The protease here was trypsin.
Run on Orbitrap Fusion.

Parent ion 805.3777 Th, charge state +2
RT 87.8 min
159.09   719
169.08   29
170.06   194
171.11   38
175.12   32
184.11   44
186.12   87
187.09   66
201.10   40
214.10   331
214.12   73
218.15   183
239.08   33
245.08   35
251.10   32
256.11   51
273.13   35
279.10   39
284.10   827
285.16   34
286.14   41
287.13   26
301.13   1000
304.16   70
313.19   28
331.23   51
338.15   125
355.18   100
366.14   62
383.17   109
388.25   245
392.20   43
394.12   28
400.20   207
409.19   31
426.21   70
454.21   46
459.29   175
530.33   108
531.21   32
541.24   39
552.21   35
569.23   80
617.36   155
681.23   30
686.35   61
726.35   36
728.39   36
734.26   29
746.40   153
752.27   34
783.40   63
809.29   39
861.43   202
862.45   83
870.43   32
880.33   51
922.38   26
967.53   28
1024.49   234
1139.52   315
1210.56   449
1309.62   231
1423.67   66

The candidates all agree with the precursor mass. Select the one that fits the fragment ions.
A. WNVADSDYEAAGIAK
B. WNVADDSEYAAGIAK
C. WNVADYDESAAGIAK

WNVADYDESAAGIAK, option C. b and y ions with a match: 12 for A, 12 for B and 15 for C.

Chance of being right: 0.99
Peak assignments: 159.09 is W immonium | 171.11 is int(VA) | 186.12 is int(NV-CO) | 214.12 is int(NV) | 218.15 is y2 | 245.08 is int(DE) | 251.10 is int(DY-CO) | 273.13 is a2 | 279.10 is int(DY) | 284.10 is b2-NH3 | 285.16 is int(NVA) | 287.13 is int(SAAG) | 301.13 is b2 | 313.19 is int(AAGI) | 331.23 is y3 | 383.17 is b3-NH3 | 388.25 is y4 | 394.12 is int(DYD) | 400.20 is b3 | 454.21 is b4-NH3 | 459.29 is y5 | 530.33 is y6 | 569.23 is b5-NH3 | 617.36 is y7 | 728.39 is y8-H2O | 746.40 is y8 | 861.43 is y9 | 1024.49 is y10 | 1139.52 is y11 | 1210.56 is y12 | 1309.62 is y13 | 1423.67 is y14
Probably co-isolated: AALFGHEPEMESEDSPPGLDER/3 at m/z 805.02, with 175.12 is y1 | 304.16 is y2 | 686.35 is y6 | 726.35 is b7 | 783.40 is y7 | 870.43 is y8